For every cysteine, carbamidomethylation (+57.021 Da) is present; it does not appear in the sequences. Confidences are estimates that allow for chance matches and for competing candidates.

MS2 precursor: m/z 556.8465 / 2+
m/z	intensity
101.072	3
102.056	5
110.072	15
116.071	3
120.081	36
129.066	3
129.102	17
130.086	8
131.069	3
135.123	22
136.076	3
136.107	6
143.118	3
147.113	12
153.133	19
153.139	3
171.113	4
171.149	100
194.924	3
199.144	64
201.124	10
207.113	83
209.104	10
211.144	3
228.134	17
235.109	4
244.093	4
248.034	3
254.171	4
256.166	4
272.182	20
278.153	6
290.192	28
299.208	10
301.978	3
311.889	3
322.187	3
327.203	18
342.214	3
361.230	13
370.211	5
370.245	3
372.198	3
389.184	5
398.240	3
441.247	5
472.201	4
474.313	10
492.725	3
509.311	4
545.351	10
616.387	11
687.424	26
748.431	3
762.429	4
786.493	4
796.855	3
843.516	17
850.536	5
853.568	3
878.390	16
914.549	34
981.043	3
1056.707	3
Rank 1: VVAGVAAALAHK[Label:13C(6)], 0.99
Modified residues: a heavy SILAC label on K12
Formula: C44[13C]6H87N15O13
Error: -2.2 ppm
Explained intensity: 62%
Measured neutral mass: 1111.678 Da
Stretches of unproven order: none
Peak assignments: internal-AG-CO (101.072), imm H (110.072), internal-AG (129.066), y1-H2O (135.123), y1-NH3 (136.107), internal-VA-CO (143.118), y1 (153.133), internal-VA (171.113), a2 (171.149), b2 (199.144), internal-AH (209.104), internal-VAG (228.134), internal-AAL (256.166), y2-H2O (272.182), y2 (290.192), a4 (299.208), internal-LAH (322.187), b4 (327.203), y3 (361.230), y4 (474.313), y5 (545.351), y6 (616.387), y7 (687.424), y8 (786.493), y9 (843.516), y10 (914.549)

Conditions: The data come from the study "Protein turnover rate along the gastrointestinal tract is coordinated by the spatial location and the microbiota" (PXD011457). The sample comes from Mus musculus. Sample details: treatment: germ-free. Enzyme: trypsin. The data were collected using HCD fragmentation.